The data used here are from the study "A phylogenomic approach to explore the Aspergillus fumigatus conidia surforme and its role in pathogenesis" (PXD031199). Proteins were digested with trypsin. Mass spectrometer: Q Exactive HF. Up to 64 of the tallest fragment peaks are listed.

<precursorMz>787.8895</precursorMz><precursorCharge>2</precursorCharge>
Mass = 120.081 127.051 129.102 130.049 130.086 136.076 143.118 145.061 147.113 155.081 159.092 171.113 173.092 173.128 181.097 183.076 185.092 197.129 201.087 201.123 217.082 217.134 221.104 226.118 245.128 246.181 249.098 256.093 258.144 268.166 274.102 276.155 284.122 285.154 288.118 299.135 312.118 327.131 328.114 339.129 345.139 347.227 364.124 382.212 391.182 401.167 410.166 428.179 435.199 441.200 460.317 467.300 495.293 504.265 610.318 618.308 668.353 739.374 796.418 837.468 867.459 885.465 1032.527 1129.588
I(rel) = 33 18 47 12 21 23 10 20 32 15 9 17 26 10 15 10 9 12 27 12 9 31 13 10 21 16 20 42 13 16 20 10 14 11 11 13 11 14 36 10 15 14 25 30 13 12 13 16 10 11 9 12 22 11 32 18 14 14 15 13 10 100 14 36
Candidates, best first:
- GSEATPFPGLNIDEK (99%)
PTMs: none
Elemental formula: C69H107N17O25
Monoisotopic mass: 1573.7624 Da
Explained intensity: 50%
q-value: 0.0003
Specificity: one end was not made by the enzyme
Stretches of unproven order: G1-S2, P8-L10
Ions assigned: 147.113: y1; 276.155: y2; 391.182: y3; 504.265: y4; 618.308: y5; 885.465: y8; 1032.527: y9; 1129.588: y10; 145.061: b2; 274.102: b3; 345.139: b4; 129.102: y1-18; 130.086: y1-17; 258.144: y2-18; 867.459: y8-18; 127.051: b2-18; 256.093: b3-18; 327.131: b4-18; 428.179: b5-18; 268.166: int(PGL); 285.154: int(GLN); 288.118: int(SEA); 495.293: int(PGLNI); 610.318: int(PGLNID); 120.081: Imm-F